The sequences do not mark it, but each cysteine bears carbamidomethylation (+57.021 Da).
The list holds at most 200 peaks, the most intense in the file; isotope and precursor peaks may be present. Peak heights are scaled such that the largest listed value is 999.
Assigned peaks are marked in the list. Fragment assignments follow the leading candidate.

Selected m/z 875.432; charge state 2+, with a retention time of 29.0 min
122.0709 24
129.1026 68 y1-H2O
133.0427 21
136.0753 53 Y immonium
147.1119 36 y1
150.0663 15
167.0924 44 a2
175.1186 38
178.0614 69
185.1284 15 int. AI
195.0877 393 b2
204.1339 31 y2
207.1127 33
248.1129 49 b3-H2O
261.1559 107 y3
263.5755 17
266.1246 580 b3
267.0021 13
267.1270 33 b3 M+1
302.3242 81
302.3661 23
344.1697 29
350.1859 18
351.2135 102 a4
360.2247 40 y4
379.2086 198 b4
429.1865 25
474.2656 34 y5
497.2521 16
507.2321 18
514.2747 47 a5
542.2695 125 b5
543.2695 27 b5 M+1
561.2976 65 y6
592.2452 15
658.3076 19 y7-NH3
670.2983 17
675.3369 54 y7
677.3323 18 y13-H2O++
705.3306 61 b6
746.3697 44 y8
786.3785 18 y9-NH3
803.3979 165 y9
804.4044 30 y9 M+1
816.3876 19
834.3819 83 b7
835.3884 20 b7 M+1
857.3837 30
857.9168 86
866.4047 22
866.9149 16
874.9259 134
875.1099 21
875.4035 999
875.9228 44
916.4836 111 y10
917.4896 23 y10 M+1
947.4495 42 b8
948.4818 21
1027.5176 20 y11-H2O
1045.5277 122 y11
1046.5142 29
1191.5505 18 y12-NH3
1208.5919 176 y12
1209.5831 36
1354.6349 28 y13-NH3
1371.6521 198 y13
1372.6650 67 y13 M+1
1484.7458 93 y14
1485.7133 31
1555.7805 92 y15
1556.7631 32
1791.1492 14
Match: GHAIYYELGANSNVGGK, confident
Modifications: none
Elemental formula: C77H116N22O25
Matched intensity: 64%
Bond coverage: 15 of 16
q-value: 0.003
Source protein: ornithine carbamoyltransferase (QR46_4600, A0A132NMX2)
Location: 88-104
Species: Giardia duodenalis
Neutral mass: 1748.849 Da
Termini: one end was not made by the enzyme
Residues the ladder does not order: G1-H2

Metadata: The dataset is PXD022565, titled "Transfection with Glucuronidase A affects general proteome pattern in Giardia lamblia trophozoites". Organism(s): Giardia duodenalis assemblage B. The sample: strain: WBC6; material: trophozoites; genotype: wild type (untransfected); medium: modified TYI-S-33. Enzyme: trypsin. Instrument: Q Exactive HF, HCD.